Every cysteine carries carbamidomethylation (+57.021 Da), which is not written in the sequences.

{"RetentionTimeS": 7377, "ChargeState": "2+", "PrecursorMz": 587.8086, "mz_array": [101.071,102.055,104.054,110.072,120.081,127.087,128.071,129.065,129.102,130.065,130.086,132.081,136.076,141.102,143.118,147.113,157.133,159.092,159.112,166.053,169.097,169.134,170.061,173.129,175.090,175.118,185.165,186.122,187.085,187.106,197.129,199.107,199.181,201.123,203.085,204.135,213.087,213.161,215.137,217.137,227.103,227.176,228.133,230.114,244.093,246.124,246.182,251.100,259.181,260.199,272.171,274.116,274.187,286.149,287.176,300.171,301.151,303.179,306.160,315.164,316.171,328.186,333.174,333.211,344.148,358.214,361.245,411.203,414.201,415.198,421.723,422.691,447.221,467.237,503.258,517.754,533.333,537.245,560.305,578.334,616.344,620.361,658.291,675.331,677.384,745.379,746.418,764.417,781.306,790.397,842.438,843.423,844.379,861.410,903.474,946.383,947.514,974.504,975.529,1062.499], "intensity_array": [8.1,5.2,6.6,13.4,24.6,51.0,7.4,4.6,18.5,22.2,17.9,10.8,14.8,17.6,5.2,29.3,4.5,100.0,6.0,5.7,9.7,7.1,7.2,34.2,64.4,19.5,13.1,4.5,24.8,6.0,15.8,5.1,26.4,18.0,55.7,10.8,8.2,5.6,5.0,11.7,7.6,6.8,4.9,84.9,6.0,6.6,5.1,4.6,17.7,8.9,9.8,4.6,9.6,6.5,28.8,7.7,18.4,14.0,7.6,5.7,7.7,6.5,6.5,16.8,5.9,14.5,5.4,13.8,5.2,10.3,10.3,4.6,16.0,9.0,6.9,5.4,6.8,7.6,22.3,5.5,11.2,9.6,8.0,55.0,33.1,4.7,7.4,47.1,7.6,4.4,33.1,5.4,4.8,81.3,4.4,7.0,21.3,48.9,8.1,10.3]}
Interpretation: [Gln->pyro-Glu]-QIWSGSTVSVK
How sure: very high, 99%
Formula: C53H83N13O17
Share of listed intensity explained: 21%
Bonds covered: 7 of 10
Peak annotations: 101.071 imm. Q, 129.102 y1-H2O, 130.086 y1-NH3, 147.113 y1, 159.092 imm. W, 197.129 a2, 246.182 y2, 333.211 y3, 411.203 b3, 467.237 y9-NH3(2+), 533.333 y5, 537.245 b5-H2O, 620.361 y6, 677.384 y7, 764.417 y8

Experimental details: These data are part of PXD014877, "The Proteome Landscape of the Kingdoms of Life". The sample: organism: Gallus gallus; fraction: high-pH fraction 7. Proteins were subjected to digestion with trypsin. Run on Q Exactive, fragmented with HCD.